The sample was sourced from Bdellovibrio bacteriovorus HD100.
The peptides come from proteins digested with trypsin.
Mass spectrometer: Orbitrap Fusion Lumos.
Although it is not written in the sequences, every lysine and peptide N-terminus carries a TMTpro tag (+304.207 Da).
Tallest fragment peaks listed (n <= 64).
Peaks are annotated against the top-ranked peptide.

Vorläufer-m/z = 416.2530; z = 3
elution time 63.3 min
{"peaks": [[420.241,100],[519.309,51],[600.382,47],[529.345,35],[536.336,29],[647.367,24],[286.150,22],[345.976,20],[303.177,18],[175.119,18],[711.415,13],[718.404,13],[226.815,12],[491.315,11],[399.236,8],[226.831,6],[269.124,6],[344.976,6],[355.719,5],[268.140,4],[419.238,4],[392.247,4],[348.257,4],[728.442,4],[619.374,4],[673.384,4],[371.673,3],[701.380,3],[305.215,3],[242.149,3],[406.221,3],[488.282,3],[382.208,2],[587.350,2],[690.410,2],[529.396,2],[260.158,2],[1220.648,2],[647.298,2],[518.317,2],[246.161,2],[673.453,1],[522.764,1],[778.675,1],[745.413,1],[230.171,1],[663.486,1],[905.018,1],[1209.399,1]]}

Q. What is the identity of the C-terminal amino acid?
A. It is arginine (R).

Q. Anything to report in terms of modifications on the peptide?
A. No modification to report.

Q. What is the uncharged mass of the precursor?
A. Subtract 1.00728 from the m/z and multiply the result by 3: 1245.737 Da.

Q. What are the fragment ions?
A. y1 at 175.119, LQ internal at 242.149, y2-NH3 at 286.150, y2 at 303.177, tag ion at 305.215, a1 at 392.247, y3-NH3 at 399.236, b1 at 420.241, a2 at 491.315, b2 at 519.309, y4 at 529.345, y5 at 600.382, a3 at 619.374, b3 at 647.367, a4 at 690.410, b4-NH3 at 701.380, y6-NH3 at 711.415, b4 at 718.404, y6 at 728.442

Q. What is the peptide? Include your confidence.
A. DVQALLQR (0.99)

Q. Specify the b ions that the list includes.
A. b1, b2, b3 and b4.